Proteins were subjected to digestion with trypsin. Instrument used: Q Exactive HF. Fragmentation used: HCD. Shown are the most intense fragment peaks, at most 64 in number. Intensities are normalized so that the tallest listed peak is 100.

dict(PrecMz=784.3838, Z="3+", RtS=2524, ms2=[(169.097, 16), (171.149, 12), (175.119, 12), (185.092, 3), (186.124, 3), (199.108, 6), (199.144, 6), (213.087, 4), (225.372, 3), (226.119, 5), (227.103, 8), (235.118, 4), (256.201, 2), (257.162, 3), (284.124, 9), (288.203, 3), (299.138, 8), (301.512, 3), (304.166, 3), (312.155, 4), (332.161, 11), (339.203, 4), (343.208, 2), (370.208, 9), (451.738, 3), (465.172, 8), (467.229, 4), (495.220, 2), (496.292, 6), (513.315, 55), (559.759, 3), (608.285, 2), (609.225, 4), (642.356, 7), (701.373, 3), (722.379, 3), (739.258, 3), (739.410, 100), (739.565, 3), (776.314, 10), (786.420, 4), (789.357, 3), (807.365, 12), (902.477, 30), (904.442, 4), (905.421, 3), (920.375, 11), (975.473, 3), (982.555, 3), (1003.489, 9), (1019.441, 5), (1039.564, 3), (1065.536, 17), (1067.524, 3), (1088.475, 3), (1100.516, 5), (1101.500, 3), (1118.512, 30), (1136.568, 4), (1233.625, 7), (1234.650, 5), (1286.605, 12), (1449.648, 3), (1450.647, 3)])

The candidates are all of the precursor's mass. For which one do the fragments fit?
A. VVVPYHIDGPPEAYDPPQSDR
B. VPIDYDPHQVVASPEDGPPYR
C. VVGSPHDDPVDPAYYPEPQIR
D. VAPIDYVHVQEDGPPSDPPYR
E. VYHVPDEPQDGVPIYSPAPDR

Result: C, VVGSPHDDPVDPAYYPEPQIR.

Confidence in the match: 99%
Assignments: 739.410 is y6, 513.315 is y4, 1118.512 is b11, 902.477 is y7, 1065.536 is y8, 169.097 is internal-PA, 807.365 is b8, 1286.605 is b13, 171.149 is a2, 175.119 is y1, 332.161 is internal-PAY, 1003.489 is b10, 284.124 is internal-DPA, 370.208 is y6++, 465.172 is internal-PHDD, 227.103 is internal-PE, 642.356 is y5, 1233.625 is y10, 199.108 is internal-PE-CO, 496.292 is y4-NH3, 199.144 is b2, 226.119 is internal-PQ, 213.087 is internal-DP, 1136.568 is y9, 235.118 is internal-PH, 339.203 is internal-PQI, 312.155 is internal-DPV, 722.379 is y6-NH3, 185.092 is internal-SP, 451.738 is y7++, 559.759 is b11++, 288.203 is y2, 789.357 is b8-H2O, 257.162 is y4++, 495.220 is internal-PAYY, 608.285 is b12++